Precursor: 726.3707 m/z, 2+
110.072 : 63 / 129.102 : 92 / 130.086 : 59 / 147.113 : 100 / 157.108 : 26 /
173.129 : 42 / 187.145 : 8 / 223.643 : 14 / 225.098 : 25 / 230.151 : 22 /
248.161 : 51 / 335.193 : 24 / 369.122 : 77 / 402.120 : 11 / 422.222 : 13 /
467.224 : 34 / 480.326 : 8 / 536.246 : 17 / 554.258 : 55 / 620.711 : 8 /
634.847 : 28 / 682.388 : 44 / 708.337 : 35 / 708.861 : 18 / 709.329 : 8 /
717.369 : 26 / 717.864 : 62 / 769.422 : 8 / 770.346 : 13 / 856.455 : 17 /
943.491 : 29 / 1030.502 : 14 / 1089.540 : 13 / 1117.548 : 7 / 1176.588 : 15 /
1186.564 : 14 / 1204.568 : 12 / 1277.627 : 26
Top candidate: RPLISDSSSSSSTK
Confidence: confident
Calculated monoisotopic mass: 1450.7264 Da
Bond coverage: 9 of 13
Stretches of unproven order: R1-I4, S5-D6
Identified fragments: 147.113 y1, 248.161 y2, 335.193 y3, 422.222 y4, 770.346 y8, 480.326 b4, 682.388 b6, 769.422 b7, 856.455 b8, 943.491 b9, 1030.502 b10, 1117.548 b11, 1204.568 b12, 129.102 y1-H2O, 130.086 y1-NH3, 230.151 y2-H2O, 1277.627 y13-H2O, 1186.564 b12-H2O, 1176.588 a12, 717.369 prec-H2O(2+), 717.864 prec-NH3(2+)

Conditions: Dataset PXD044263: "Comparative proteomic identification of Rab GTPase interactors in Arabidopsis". The sample material stems from Arabidopsis thaliana. Recorded for this sample: strain: Col-0; material: roots; treatment: naphthyl acetic acid; dose: 5 µM; time: 3 days after treatment (17 days growth); medium: 0.3x Murashige and Skoog, 1% sucrose, liquid; extract: anti-GFP co-immunoprecipitation of crosslinked microsomes. The peptides come from proteins digested with trypsin. Measured on Q Exactive.